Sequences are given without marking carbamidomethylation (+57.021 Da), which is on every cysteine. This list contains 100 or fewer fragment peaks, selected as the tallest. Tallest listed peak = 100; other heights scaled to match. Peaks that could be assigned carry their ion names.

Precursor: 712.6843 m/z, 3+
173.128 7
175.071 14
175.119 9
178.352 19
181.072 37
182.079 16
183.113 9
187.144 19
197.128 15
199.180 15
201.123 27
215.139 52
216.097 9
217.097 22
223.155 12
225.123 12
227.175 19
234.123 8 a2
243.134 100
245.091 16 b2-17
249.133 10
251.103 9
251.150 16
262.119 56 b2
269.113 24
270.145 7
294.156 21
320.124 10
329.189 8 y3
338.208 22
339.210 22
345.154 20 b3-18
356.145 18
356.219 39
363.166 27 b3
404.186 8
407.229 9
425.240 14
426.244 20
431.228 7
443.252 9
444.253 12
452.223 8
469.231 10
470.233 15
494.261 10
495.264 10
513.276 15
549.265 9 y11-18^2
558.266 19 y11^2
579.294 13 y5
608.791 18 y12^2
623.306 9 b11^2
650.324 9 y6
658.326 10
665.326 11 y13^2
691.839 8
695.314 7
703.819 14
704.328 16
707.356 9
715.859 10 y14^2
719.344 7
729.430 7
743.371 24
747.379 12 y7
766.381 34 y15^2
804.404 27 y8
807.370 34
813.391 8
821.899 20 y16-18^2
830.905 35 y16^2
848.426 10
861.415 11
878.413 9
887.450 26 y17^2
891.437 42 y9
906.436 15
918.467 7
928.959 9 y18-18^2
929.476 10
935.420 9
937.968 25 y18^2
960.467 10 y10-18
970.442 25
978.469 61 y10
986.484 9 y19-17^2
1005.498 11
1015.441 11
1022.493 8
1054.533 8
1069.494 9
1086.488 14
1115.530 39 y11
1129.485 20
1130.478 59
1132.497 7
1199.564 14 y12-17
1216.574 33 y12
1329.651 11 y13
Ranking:
  FNTLETTLTHSSGPASYGRP (confidence 0.99)
Formula: C93H142N26O32; Calculated monoisotopic mass: 2135.0283 Da; Mass error: +1.3 ppm; Share of listed intensity explained: 36%; Peptide ends: one end was not made by the enzyme; Order not fixed by the main ion series: F1-N2, S16-Y17, G18-P20

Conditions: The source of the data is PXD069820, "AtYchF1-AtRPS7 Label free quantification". Taxonomy: Arabidopsis thaliana. Recorded for this sample: material: whole seedlings; time: 11 days old. Digest: trypsin. Spectra were acquired by HCD fragmentation; the instrument was Orbitrap Fusion Lumos.